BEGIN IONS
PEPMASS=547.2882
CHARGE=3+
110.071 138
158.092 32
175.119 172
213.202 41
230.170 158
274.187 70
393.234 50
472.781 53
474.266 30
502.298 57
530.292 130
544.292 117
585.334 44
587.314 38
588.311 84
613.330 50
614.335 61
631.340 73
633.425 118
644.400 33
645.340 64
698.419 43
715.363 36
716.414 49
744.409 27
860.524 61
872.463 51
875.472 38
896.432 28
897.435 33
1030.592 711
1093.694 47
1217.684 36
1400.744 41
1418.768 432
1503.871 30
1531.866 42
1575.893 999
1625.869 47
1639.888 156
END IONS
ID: (tmt)-YHTINGHNAEVR (prob. 99%)
Modifications: a TMT 6/10/11-plex tag on the N-terminus; Calculated monoisotopic mass: 1638.8429 Da; Explained intensity: 24%; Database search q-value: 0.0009; Protein match: Heterogeneous nuclear ribonucleoproteins A2/B1 (HNRNPA2B1, P22626); Protein positions: 174-185; Order not shown by the fragments: N5-H7, A9-E10
Explained peaks: Imm-H at 110.071 | y1-NH3 at 158.092 | y1 at 175.119 | tag ion at 230.170 | y2 at 274.187 | b1 at 393.234 | y4 at 474.266 | a2 at 502.298 | b2 at 530.292 | y5 at 588.311 | b3-H2O at 613.330 | b3 at 631.340 | y8 at 896.432

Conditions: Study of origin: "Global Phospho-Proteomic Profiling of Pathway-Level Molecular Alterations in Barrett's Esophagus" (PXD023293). Origin (species): Homo sapiens. Conditions of this sample: material: esophageal biopsy; multiplexed: Barrett's esophagus, paired adjacent normal and non-Barrett's control biopsies. The proteins were cleaved with trypsin. The spectra were recorded on Q Exactive HF-X. Fragment m/z values are singly charged equivalents where a charge could be assigned, and as recorded otherwise.